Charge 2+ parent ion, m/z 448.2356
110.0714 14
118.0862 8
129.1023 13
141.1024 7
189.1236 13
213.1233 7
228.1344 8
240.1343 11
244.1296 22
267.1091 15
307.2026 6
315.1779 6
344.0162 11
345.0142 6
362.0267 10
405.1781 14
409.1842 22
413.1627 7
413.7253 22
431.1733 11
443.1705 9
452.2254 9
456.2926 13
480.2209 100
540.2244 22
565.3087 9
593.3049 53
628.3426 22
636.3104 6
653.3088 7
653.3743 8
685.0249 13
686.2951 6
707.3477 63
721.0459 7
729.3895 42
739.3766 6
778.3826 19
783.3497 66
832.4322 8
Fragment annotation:
118.0862,y1+
189.1236,y2+
267.1091,b2+
409.1842,b4+
480.2209,b5+
593.3049,b6+
707.3477,b7+
778.3826,b8+
452.2254,a5+
565.3087,a6+
228.1344,internal LN
110.0714,imm(H)
Best candidate: HEAAALNAV (prob. 0.99)
Chemical formula: C38H62N12O13
Stretches of unproven order: H1-E2

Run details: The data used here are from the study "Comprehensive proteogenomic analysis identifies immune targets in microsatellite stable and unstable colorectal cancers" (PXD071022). The sample is from Homo sapiens. The samples were not digested with a protease. Spectra were acquired on Orbitrap Ascend.